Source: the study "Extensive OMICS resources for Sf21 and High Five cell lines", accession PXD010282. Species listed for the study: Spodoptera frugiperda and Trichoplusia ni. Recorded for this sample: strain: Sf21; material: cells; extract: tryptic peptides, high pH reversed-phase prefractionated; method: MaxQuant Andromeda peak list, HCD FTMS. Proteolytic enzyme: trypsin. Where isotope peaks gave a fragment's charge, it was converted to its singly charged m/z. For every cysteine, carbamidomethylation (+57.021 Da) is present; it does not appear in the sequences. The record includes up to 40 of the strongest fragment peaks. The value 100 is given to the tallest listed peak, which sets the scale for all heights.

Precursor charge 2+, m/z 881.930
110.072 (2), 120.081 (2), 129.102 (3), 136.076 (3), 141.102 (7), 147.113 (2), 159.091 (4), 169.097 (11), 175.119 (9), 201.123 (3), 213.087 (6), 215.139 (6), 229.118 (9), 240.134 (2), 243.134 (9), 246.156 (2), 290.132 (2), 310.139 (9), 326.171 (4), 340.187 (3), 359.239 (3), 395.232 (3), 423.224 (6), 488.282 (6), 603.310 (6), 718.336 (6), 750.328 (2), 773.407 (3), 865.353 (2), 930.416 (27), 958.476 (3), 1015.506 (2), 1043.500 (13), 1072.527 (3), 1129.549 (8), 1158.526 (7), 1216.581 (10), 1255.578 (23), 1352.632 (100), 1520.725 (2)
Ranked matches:
* LEPAPPDLPDDDEALR [almost certain]
Mods: none
Cleavages seen: 12 of 15
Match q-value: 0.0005
Source protein: SFRICE_035384 (SFRICE_035384, A0A2H1WKM8)
Location: 76-91
Organism: Spodoptera frugiperda
Observed mass: 1761.845 Da
Order not shown by the fragments: L1-E2, P9-D10, A14-L15
Annotation: y(1) at 175.12, y(3) at 359.24, y(4) at 488.28, y(5) at 603.31, y(6) at 718.34, y(8) at 930.42, y(9) at 1043.50, y(10) at 1158.53, y(11) at 1255.58, y(12) at 1352.63, y(14) at 1520.73, b(2) at 243.13, b(3) at 340.19, a(2) at 215.14, int. PA-CO at 141.10, int. PA at 169.10, int. DL-CO at 201.12, int. PD at 213.09, int. DL at 229.12, int. PPD at 310.14, int. PDL at 326.17, int. PPDL at 423.22